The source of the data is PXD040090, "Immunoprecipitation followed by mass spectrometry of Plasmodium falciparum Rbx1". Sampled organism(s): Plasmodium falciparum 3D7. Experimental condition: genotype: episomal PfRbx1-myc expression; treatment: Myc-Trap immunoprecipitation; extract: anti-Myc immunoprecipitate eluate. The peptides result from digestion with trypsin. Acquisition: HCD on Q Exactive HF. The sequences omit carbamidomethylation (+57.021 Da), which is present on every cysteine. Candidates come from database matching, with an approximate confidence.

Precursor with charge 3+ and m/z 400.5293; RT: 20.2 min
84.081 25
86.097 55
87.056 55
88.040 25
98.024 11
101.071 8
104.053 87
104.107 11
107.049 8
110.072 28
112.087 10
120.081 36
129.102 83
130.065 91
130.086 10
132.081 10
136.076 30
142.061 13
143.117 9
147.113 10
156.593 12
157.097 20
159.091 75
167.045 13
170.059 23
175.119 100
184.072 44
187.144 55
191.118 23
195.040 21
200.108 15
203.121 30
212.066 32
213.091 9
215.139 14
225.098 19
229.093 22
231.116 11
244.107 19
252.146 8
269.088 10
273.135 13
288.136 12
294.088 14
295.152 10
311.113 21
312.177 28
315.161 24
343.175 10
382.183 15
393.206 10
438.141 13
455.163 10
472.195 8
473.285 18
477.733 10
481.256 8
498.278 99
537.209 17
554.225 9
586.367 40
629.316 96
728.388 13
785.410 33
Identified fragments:
* 175.12 = y1
* 312.18 = y2
* 156.59 = y2++
* 200.11 = y3++
* 498.28 = y4
* 629.32 = y5
* 315.16 = y5++
* 728.39 = y6
* 785.41 = y7
* 393.21 = y7++
* 229.09 = b2
* 472.20 = b4
* 295.15 = y2-NH3
* 382.18 = y3-NH3
* 481.26 = y4-NH3
* 477.73 = y8-NH3++
* 212.07 = b2-NH3
* 455.16 = b4-NH3
* 87.06 = a1
* 129.10 = GV-CO internal
* 157.10 = GV internal
* 203.12 = VM-CO internal
* 225.10 = SH internal
* 231.12 = VM internal
* 244.11 = WG internal
* 288.14 = GVM internal
* 343.18 = WGV internal
* 104.05 = immonium M
* 110.07 = immonium H
* 112.09 = immonium R-NH3
* 159.09 = immonium W
Ranked matches:
  NNWGVMVSHR 99%
PTMs: none
Error: -0.4 ppm
Share of listed intensity explained: 58%
Protein: Enolase (ENO, Q8IJN7)
Species: Plasmodium falciparum
Observed mass: 1198.566 Da
Residues the ladder does not order: none